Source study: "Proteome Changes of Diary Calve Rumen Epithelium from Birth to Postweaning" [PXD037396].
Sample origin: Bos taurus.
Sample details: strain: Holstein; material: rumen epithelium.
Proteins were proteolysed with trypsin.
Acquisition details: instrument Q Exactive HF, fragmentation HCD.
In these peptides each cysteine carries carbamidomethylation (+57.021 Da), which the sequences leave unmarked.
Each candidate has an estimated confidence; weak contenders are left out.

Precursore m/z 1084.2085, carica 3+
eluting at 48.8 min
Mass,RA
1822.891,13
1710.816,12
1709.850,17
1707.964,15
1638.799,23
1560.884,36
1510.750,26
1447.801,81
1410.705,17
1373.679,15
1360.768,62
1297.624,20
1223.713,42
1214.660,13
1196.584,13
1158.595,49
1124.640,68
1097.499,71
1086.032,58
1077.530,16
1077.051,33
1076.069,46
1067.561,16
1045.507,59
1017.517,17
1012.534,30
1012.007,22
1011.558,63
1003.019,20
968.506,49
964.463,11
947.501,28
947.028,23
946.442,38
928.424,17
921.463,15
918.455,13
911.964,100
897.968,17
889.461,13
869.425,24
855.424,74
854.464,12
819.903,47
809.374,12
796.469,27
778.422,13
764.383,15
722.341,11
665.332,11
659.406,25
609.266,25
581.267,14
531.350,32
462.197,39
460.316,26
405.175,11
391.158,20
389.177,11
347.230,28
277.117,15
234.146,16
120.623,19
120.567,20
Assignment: M[Oxidation]KEIAEAYLGHPVTNAVITVPAYFNDSQR - 60%; alternatively none of these - 40%
Marked peaks:
b17-18^2	911.964
y9	1097.499
b18-18^2	968.506
y11	1297.624
y12	1410.705
b25^2	1373.679
b17-18	1822.891
y16-18^2	889.461
y10	1196.584
b3	405.175